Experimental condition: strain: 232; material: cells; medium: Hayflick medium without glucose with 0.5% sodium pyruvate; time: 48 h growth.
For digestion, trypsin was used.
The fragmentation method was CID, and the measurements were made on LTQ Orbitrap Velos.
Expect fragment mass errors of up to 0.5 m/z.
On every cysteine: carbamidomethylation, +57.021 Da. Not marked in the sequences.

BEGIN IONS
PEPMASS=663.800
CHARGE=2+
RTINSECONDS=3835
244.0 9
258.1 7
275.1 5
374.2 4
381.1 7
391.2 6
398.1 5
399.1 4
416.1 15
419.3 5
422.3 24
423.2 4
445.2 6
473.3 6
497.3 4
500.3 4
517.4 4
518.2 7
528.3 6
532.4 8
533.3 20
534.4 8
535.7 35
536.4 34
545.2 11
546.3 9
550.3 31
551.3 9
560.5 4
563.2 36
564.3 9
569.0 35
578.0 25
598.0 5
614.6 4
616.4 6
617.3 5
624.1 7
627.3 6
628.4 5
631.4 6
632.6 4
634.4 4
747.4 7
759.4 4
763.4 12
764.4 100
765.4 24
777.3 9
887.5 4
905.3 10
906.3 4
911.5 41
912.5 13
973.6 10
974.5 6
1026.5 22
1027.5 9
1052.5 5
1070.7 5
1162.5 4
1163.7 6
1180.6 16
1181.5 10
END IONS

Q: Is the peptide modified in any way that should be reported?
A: None to report.

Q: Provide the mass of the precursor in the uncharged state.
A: 1325.585 Da, which is the difference m/z − 1.00728 multiplied by 2.

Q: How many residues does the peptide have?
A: It has 11 residues.

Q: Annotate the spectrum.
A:
275.1 y2 +QK
422.3 y3 +F
550.3 y4 +Q
764.4 y6 +VD
911.5 y7 +F
1026.5 y8 +D
578.0 y9++ +Q
416.1 b4
563.2 b5 +F
777.3 b7 +VD
905.3 b8 +Q
1052.5 b9 +F
1180.6 b10 +Q
258.1 y2-NH3
532.4 y4-H2O
533.3 y4-NH3
747.4 y6-NH3
569.0 y9-H2O++
398.1 b4-H2O
545.2 b5-H2O
759.4 b7-H2O
887.5 b8-H2O
1162.5 b10-H2O
634.4 a6
423.2 y3 13C
534.4 y4-NH3 13C
551.3 y4 13C
564.3 b5 13C
765.4 y6 13C
906.3 b8 13C
912.5 y7 13C
1027.5 y8 13C
1181.5 b10 13C

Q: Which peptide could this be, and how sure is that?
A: GDQDFVDQFQK
Confidence in the match: 0.99